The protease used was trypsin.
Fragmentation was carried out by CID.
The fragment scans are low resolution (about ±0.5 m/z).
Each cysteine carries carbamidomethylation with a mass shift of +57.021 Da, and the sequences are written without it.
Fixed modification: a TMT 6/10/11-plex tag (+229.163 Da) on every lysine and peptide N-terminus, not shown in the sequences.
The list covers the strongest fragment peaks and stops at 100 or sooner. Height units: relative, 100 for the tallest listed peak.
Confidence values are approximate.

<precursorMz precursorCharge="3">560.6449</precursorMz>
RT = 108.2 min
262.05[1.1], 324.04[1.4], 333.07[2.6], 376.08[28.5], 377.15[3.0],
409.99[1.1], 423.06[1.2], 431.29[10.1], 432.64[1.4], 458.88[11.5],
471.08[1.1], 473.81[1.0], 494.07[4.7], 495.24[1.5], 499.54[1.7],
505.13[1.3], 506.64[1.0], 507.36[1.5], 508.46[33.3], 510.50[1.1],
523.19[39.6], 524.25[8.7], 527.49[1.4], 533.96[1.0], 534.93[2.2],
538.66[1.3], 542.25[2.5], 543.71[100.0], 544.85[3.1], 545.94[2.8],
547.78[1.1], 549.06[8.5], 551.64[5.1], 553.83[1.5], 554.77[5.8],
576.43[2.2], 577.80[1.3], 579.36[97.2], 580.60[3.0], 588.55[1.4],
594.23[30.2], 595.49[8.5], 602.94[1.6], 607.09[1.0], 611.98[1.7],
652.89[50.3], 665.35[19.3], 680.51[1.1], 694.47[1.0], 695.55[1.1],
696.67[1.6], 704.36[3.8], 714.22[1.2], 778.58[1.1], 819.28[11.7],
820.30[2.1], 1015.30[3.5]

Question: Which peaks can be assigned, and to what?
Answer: {"y1 +K": 376.08, "y2 +F": 523.19, "y3 +A": 594.23, "y4 +A": 665.35, "y4^2": 333.07, "y6^2 +PV": 431.29, "b4": 704.36, "b5 +D": 819.28, "b6^2 +P": 458.88, "b7 +V": 1015.30, "b7^2": 508.46, "b8^2 +A": 543.71, "b9^2 +A": 579.36, "b10^2 +F": 652.89, "parent-18^3": 554.77, "y1 isotope": 377.15, "y2 isotope": 524.25, "b5 isotope": 820.30}

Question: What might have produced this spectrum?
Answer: {"SCVQDPVAAFK": "99%"}

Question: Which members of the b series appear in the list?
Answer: b4, b5, b6, b7, b8, b9 and b10.

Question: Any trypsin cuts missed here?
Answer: No.

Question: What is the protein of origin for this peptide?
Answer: Protein TANC1 (TANC1, Q9C0D5, Homo sapiens), residues 556 to 566; the same sequence is also encoded elsewhere (other genes: 1).